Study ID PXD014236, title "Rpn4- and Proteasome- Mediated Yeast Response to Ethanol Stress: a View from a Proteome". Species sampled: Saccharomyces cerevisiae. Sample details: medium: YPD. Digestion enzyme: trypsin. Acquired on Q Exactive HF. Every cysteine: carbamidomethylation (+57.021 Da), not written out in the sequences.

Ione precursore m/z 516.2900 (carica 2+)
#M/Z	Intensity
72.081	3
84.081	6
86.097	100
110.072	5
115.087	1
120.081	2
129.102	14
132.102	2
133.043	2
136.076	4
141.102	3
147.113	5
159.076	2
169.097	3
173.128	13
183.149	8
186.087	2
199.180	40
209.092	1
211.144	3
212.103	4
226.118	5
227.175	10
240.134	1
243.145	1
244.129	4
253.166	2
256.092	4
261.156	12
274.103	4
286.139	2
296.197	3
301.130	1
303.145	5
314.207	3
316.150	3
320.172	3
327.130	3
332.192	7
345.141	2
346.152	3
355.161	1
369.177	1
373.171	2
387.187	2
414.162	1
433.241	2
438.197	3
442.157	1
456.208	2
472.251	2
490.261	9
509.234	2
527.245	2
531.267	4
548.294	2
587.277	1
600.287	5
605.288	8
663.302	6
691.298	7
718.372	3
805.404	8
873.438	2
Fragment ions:
147.113,y1 +K
261.156,y2 +N
332.192,y3 +A
433.241,y4 +T
490.261,y5 +G
605.288,y6 +D
303.145,y6^2
718.372,y7 +L
805.404,y8 +S
227.175,b2 +LI
314.207,b3 +S
129.102,y1-H2O
243.145,y2-H2O
244.129,y2-NH3
472.251,y5-H2O
587.277,y6-H2O
296.197,b3-H2O
199.180,a2
159.076,int(GT)
186.087,int(AN)
256.092,int(DGT-H2O)
274.103,int(DGT)
286.139,int(LDG)
316.150,int(SLD)
345.141,int(DGTA)
373.171,int(SLDG)
387.187,int(LDGT)
84.081,imm(K-NH3)
86.097,imm(L/I)
Assignment: LISLDGTANK
Chance of being right: 0.50
Competing matches: LLSLDGTANK, 0.50
Mass alone cannot separate the I and L versions.
Neutral mass: 1030.565 Da